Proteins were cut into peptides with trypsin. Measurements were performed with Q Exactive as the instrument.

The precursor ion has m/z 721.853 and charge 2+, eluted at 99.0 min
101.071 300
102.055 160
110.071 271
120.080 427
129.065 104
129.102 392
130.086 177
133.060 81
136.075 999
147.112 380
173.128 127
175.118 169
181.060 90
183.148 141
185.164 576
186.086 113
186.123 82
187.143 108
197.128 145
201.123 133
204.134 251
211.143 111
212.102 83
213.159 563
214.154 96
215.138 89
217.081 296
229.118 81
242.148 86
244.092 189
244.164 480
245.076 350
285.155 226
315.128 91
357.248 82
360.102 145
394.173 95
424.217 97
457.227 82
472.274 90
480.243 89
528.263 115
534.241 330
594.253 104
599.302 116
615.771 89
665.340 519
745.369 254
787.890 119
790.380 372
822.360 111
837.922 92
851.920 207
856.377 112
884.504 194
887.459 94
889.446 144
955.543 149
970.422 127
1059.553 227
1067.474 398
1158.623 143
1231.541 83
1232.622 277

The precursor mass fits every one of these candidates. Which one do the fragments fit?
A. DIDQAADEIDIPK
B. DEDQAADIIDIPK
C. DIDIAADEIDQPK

B, DEDQAADIIDIPK. Tally of matched b and y ions: 5 for A, 8 for B and 6 for C.

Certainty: near certain
Peak labels:
147.11	y1 +K
244.16	y2 +P
357.25	y3 +I
472.27	y4 +D
884.50	y8
955.54	y9 +A
245.08	b2 +DE
360.10	b3 +D
129.10	y1-H2O
130.09	y1-NH3
217.08	a2
101.07	imm Q
102.06	imm E
Likely also present: VLYPNDNFFEGK, charge 2, m/z 721.85; its peaks: y2 204.13, b2 213.16, y4 480.24, y7 856.38, y8 970.42, y9 1067.47